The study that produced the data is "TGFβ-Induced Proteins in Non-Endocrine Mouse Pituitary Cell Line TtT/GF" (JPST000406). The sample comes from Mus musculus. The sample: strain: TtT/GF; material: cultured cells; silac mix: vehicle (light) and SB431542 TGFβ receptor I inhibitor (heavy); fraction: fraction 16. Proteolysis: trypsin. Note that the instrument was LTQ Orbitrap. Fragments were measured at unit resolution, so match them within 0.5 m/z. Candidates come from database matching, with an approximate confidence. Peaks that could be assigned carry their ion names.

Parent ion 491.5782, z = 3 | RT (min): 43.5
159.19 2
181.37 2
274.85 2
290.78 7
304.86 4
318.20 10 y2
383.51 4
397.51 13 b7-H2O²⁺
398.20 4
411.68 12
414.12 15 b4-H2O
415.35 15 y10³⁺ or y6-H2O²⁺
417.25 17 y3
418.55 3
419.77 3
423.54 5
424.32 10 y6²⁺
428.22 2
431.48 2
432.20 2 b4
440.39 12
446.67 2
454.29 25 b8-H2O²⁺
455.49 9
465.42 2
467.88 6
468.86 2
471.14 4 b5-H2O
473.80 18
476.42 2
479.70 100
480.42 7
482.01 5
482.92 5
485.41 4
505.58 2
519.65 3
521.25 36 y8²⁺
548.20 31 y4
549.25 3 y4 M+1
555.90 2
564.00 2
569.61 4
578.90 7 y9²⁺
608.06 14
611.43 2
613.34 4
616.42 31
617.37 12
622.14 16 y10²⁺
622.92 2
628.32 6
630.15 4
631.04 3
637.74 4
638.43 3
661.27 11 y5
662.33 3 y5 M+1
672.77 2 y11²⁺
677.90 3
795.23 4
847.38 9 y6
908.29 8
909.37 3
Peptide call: QTSDGHWLMVHR(+6) (99%)
Modifications: a heavy SILAC label on R12 | Calculated mass: 1471.7086 Da | Mass error: +2.8 ppm | Explained intensity: 40% | Bonds covered: 9 of 11 | Species: Mus musculus | Measured neutral mass: 1471.713 Da